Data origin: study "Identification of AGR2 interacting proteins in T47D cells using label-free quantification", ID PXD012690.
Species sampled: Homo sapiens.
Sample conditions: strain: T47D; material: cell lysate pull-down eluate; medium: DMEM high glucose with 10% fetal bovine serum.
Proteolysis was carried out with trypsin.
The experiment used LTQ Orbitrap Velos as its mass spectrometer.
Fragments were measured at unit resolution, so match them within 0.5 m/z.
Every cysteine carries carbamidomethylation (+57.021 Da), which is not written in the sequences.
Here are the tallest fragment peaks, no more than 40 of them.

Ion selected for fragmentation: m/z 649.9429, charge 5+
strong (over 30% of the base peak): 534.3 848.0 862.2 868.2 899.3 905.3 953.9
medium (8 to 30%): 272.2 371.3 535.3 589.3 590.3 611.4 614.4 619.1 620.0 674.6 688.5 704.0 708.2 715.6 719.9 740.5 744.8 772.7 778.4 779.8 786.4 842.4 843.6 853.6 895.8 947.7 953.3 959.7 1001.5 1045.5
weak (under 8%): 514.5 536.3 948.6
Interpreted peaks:
  905.3 b24³⁺
  868.2 b15²⁺
  862.2 b23³⁺
  534.3 y4
  371.3 y3
  778.4 y20³⁺
  535.3 y4 isotope
  853.6 y22³⁺
  272.2 y2
  589.3 b5
  688.5 b6
  1001.5 y9-NH3
Rank 1: LAEQFVLLNLVYETTDKHLSPDGQYVPR (0.90)
Formula: C148H229N37O45
Calculated monoisotopic mass: 3244.6768 Da
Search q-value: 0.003
Protein's organism: Homo sapiens
Neutral mass: 3244.678 Da
Order not shown by the fragments: L1-F5, N9-T15, D16-G23, P27-R28